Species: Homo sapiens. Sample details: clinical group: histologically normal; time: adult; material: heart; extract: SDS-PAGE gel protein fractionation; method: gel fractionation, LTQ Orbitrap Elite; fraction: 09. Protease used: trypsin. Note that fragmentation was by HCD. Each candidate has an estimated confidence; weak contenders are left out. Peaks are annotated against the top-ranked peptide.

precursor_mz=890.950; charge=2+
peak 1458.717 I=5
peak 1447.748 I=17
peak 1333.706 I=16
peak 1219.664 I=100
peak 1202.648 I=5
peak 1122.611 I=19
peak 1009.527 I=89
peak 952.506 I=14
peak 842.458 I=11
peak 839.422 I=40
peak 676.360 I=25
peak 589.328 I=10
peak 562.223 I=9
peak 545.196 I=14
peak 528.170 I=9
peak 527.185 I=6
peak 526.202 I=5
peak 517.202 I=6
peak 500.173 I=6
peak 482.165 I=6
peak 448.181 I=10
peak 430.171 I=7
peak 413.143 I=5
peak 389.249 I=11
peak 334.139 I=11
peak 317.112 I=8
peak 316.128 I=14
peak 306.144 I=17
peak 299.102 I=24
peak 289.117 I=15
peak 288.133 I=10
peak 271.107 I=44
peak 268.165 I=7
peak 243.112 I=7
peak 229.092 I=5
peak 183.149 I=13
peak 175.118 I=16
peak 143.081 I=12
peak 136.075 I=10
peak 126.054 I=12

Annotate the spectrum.
mz,ion
175.118,y1 +R
389.249,y3 +TL
589.328,y5 +AE
676.360,y6 +S
839.422,y7 +Y
952.506,y8 +L
1009.527,y9 +G
1122.611,y10 +I
1219.664,y11 +P
1333.706,y12 +N
1447.748,y13 +N
334.139,b2 +(+42.01)-QY
448.181,b3 +N
562.223,b4 +N
316.128,b2-H2O
317.112,b2-NH3
430.171,b3-H2O
545.196,b4-NH3
143.081,a1
306.144,a2
229.092,NN internal
268.165,PIG internal
136.075,Imm-Y

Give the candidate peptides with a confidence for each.
(+42.01)-QYNNPIGLYSAETLR
ID confidence: near certain

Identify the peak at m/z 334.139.
The identity of the m/z 334.139 peak is b2: the first 2 residues (QY), charge 1+.